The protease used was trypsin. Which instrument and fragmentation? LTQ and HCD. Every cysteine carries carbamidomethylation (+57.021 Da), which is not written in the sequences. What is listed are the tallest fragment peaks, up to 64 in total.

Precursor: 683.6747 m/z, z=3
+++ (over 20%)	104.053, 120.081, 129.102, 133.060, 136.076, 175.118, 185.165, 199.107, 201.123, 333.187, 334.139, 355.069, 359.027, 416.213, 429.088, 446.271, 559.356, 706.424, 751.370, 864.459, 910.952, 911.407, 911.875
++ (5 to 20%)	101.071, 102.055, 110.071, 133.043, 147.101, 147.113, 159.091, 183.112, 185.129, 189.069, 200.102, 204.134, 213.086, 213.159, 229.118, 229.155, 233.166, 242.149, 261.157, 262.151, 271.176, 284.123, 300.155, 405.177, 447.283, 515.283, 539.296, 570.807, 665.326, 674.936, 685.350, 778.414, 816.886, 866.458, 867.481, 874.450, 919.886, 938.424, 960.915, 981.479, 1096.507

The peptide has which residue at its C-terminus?
Arginine, i.e. R.

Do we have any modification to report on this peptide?
No, none to report.

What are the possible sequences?
EVTARPDIADDCFLLASR
Estimated confidence: 99%

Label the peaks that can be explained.
102.055 → a1+
120.081 → imm. F
133.043 → imm. C(cam)
175.118 → y1+
201.123 → a2+
229.118 → b2+
262.151 → y2+
271.176 → y5-H2O++
300.155 → internal DIA
333.187 → y3+
446.271 → y4+
539.296 → b5-H2O+
559.356 → y5+
706.424 → y6+
751.370 → b7-H2O+
864.459 → b8-H2O+
866.458 → y7+
910.952 → y16++
981.479 → y8+
1096.507 → y9+